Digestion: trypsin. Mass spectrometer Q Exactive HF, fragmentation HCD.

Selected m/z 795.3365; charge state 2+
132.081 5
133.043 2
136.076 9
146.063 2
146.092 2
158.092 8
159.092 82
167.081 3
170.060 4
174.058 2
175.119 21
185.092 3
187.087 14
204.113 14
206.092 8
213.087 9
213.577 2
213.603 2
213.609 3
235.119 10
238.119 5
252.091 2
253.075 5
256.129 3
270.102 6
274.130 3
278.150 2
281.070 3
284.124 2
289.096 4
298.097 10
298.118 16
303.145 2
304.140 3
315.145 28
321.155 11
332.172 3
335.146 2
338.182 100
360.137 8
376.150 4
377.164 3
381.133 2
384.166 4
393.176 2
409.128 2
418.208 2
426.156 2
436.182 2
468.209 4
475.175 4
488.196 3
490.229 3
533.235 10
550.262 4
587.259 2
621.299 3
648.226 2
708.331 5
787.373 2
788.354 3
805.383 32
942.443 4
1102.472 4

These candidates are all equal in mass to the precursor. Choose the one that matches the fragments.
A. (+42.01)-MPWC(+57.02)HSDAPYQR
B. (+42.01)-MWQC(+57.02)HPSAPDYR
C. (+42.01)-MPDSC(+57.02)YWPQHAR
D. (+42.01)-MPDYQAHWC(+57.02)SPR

B. How many b and y ions does each candidate match? 2 for A, 12 for B, 2 for C and 2 for D.

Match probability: 0.99
Interpreted peaks: 175.119 y1, 338.182 y2, 550.262 y4, 621.299 y5, 708.331 y6, 805.383 y7, 942.443 y8, 1102.472 y9, 174.058 b1, 360.137 b2, 488.196 b3, 648.226 b4, 158.092 y1-NH3, 321.155 y2-NH3, 436.182 y3-NH3, 533.235 y4-NH3, 787.373 y7-H2O, 788.354 y7-NH3, 146.063 a1, 167.081 internal PS-H2O, 185.092 internal PS, 213.087 internal PD, 235.119 internal HP, 238.119 internal PSA-H2O, 256.129 internal PSA, 270.102 internal C(+57.02)H-CO, 284.124 internal APD, 289.096 internal QC(+57.02), 298.097 internal C(+57.02)H, 315.145 internal WQ, 376.150 internal PDY, 426.156 internal QC(+57.02)H, 468.209 internal PSAPD, 475.175 internal WQC(+57.02), 133.043 imm. C(cam), 136.076 imm. Y, 159.092 imm. W